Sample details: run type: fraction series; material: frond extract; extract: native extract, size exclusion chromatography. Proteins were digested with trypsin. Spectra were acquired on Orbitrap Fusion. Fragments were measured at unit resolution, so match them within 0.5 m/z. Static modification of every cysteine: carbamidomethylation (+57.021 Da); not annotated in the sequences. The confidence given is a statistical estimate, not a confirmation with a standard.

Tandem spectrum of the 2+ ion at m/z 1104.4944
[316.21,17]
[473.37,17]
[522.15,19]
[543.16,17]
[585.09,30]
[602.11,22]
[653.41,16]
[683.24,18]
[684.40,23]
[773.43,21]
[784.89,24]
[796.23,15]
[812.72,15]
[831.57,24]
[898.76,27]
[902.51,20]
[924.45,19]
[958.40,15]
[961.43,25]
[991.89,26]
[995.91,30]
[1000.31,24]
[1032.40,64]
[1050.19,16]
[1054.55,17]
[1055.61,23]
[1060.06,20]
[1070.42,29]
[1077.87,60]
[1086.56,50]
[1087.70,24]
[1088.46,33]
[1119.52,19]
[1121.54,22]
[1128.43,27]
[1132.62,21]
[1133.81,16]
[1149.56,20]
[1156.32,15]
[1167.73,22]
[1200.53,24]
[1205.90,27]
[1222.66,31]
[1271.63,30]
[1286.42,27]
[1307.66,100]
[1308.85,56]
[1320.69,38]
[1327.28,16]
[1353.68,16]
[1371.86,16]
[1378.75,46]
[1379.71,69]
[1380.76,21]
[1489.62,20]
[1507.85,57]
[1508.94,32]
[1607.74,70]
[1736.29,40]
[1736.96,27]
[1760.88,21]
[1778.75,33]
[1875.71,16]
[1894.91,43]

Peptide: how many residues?
22 residues long.

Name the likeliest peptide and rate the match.
TGENAEVEASTSGSEESIDPAK, 99%

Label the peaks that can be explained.
543.16: y5, 1032.40: y10, 1119.52: y11, 1307.66: y13, 1378.75: y14, 1507.85: y15, 473.37: b5, 1320.69: b14, 1778.75: b18, 958.40: y9-NH3, 683.24: b7-H2O, 684.40: b7-NH3, 1760.88: b18-H2O, 1875.71: b19-H2O, 602.11: b6 or y12-H2O++, 1308.85: y13 iso1, 1508.94: y15 iso1